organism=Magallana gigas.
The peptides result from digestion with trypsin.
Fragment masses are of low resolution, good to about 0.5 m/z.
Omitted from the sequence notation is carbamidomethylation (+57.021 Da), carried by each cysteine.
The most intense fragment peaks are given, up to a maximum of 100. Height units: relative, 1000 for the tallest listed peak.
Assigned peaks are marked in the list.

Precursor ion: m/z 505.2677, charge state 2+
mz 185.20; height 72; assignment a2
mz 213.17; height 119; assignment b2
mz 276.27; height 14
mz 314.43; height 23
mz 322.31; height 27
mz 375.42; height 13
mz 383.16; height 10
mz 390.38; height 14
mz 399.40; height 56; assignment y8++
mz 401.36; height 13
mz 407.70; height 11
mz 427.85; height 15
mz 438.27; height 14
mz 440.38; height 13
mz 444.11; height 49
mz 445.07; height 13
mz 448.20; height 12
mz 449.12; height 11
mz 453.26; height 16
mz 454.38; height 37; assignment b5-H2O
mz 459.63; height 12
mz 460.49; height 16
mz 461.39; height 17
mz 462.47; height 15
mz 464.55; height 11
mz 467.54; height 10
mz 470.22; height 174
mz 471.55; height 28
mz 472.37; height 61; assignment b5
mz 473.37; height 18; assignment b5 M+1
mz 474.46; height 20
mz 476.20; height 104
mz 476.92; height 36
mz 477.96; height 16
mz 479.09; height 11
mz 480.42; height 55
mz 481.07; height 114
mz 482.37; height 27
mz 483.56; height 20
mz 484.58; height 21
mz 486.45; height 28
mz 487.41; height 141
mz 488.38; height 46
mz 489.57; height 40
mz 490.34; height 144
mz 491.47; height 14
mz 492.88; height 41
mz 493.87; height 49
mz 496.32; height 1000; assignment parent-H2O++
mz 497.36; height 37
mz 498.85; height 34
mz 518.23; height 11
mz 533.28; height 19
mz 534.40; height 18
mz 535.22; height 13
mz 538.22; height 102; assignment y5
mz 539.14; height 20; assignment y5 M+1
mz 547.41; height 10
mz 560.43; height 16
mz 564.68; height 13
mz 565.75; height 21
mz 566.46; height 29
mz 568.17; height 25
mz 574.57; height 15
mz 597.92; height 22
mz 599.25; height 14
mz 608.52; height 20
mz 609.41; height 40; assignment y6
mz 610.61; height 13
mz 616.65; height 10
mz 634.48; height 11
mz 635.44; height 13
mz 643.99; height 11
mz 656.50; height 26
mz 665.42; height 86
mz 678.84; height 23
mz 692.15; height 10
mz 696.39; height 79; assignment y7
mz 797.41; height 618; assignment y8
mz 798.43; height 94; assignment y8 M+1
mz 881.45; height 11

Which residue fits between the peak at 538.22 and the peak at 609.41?
Difference 71.19, in line with alanine (A) (residue mass 71.04).

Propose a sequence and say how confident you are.
1. IVTSAYNGGK - 99%

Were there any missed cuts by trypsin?
No, none.

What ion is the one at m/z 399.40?
What appears at m/z 399.40 is y8++, namely the last 8 residues (TSAYNGGK), charge 2+.

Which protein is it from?
cathepsin X (A0A8W8K2C9), residues 775 to 784; number of other genes with the same peptide: 4.